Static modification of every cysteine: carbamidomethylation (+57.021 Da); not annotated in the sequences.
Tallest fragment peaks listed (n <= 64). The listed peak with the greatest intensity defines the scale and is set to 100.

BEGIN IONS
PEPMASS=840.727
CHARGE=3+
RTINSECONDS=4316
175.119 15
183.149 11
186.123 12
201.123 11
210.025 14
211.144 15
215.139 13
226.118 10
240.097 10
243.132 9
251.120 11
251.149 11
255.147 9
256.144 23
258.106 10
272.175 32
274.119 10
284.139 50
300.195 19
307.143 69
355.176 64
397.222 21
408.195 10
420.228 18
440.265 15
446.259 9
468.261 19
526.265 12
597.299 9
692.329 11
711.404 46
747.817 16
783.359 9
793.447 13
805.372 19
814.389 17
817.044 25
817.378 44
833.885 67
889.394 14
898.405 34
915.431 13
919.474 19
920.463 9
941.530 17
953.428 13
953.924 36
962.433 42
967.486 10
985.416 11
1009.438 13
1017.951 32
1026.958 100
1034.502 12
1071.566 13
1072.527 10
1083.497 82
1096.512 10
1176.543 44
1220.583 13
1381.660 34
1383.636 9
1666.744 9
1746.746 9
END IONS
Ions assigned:
307.143 → y2 +CK
420.228 → y3 +I
919.474 → y7
1034.502 → y8 +D
1220.583 → y9 +W
1383.636 → y10 +Y
692.329 → y10²⁺
805.372 → y12²⁺ +PE
1666.744 → y13 +G
833.885 → y13²⁺
898.405 → y14²⁺ +E
962.433 → y15²⁺ +Q
1026.958 → y16²⁺ +E
1083.497 → y17²⁺ +I
1176.543 → y18²⁺ +W
817.044 → y19³⁺ +P
355.176 → b3 +APW
468.261 → b4 +I
597.299 → b5 +E
889.394 → y14-H2O²⁺
953.428 → y15-H2O²⁺
953.924 → y15-NH3²⁺
1017.951 → y16-H2O²⁺
440.265 → a4
215.139 → internal-IE-CO
240.097 → internal-EQ-H2O
243.132 → internal-IE
256.144 → internal-PW-CO
258.106 → internal-EQ
274.119 → internal-IC
284.139 → internal-PW
397.222 → internal-PWI
526.265 → internal-PWIE
817.378 → y19³⁺ 13C
First choice: APWIEQEGPEYWDRNTQICK
Confidence: firm
Modifications: only the fixed ones
Calculated mass: 2519.1540 Da
Explained intensity: 69%
Bond coverage: 14 of 19
Neutral mass: 2519.159 Da
Residues whose order the peaks leave open: P9-E10, R14-Q17, C19-K20

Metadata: This sample is of Homo sapiens origin. Experimental condition: material: lung tissue; clinical group: adjacent non-malignant lung tissue; method: nanoLC-MS/MS, Q Exactive Plus, data-dependent, label-free. Fragmentation type: HCD.